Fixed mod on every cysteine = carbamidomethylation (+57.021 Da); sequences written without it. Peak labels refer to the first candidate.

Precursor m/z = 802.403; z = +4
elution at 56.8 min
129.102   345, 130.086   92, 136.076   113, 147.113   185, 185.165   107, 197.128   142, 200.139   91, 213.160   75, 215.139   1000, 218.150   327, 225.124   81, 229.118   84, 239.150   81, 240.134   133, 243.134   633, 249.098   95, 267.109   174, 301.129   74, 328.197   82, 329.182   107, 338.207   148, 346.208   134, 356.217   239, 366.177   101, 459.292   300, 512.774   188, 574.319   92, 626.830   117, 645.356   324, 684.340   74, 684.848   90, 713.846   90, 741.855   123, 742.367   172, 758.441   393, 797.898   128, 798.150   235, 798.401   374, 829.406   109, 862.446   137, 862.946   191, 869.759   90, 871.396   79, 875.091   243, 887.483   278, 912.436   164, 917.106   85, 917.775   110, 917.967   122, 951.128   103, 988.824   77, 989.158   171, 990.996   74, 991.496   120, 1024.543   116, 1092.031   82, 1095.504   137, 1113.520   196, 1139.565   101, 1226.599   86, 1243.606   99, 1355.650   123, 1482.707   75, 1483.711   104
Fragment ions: 129.102: y1-H2O; 130.086: y1-NH3; 136.076: Y immonium; 147.113: y1; 185.165: internal-LV-CO; 200.139: y2-H2O; 213.160: internal-LV; 215.139: a2; 218.150: y2; 225.124: b2-H2O; 229.118: internal-VE; 243.134: b2; 249.098: internal-EH-H2O; 267.109: internal-EH; 301.129: internal-HY; 328.197: y3-H2O; 329.182: y3-NH3; 338.207: b3-H2O; 346.208: y3; 356.217: b3; 366.177: internal-VEH; 459.292: y4; 512.774: y9(2+); 574.319: y5; 626.830: y11(2+); 645.356: y6; 684.340: y12(2+); 684.848: y12(2+) iso1; 741.855: y13(2+); 758.441: y7; 797.898: precursor-H2O(4+); 798.150: precursor-NH3(4+); 798.401: y14(2+); 829.406: y21(3+); 862.446: y15(2+); 862.946: b14(2+); 875.091: y22(3+); 887.483: y8; 917.967: y16-NH3(2+); 951.128: y24(3+); 988.824: y25(3+); 989.158: y25(3+) iso1; 990.996: y17(2+); 991.496: y17(2+) iso1; 1024.543: y9; 1092.031: b18(2+); 1095.504: b9-H2O; 1113.520: b9; 1139.565: y10; 1226.599: b10; 1243.606: y21(2+); 1355.650: b11; 1482.707: y13; 1483.711: b12
Possible identities:
1. EILVEHYDNIEQKIDDIDHEIADLQAK - 0.99
Intensity explained: 89%
Organism: Escherichia coli
Observed mass: 3205.583 Da
Order not fixed by the main ion series: E1-I2, V4-E5, Y7-N9

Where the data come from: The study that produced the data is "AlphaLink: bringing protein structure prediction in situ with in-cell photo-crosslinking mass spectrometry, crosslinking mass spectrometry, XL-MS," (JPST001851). Sample source (organism): Escherichia coli. Recorded for this sample: run type: fraction series; strain: K12; material: cells; treatment: photo-leucine labelling and in-cell UV crosslinking; dose: 0.75 mM photo-leucine; time: 22 h growth; medium: M9 minimal medium with 0.2% glucose; extract: membrane fraction, crosslinked peptides enriched by SCX and SEC; fraction: SCX20_SEC6. The digest was prepared with trypsin. The mass spectrometer used for acquisition was Orbitrap Fusion Lumos.